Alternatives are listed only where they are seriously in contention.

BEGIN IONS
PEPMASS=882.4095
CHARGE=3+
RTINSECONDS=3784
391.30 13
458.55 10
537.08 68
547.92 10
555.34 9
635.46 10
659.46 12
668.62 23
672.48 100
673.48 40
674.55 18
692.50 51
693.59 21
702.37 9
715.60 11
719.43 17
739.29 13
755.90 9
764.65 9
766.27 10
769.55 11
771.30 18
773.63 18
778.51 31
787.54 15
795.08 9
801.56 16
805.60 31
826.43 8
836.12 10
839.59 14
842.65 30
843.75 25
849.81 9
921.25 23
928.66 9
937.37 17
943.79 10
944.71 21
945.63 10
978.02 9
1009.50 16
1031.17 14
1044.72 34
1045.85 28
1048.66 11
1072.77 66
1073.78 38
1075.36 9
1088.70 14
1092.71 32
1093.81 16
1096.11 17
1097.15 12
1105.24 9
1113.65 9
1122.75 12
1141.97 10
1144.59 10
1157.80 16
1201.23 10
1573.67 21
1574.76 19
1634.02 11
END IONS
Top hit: GEPGLDGFQGEEGDGGAPGLIGFQGQR (confidence 0.90)
Molecular formula: C113H169N33O41 | Calculated monoisotopic mass: 2644.2154 Da | Error: -3.3 ppm | Bond coverage: 6 of 26 | Protein match: Viking, isoform A (vkg, Q9VMV5)
Identified fragments: 537.08 -> y10^2 | 635.46 -> y5 | 692.50 -> y6 | 693.59 -> y6 13C | 715.60 -> y15^2 | 773.63 -> b8 | 778.51 -> b17-H2O^2 | 787.54 -> b17^2 or y7-H2O | 805.60 -> y7 | 921.25 -> b20^2 | 937.37 -> y19^2 | 1072.77 -> y10 | 1073.78 -> y10 13C | 1573.67 -> b17 | 1574.76 -> b17 13C

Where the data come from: organism=Drosophila melanogaster. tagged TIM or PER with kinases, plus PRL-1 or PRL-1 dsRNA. Recorded for this sample: strain: S2; material: cells, immunoprecipitated gel band. The protein sample was treated with trypsin for digestion. The fragmentation method was CID, and the measurements were made on LTQ Orbitrap Elite. Low-resolution MS/MS; allow 0.5 m/z on fragment masses.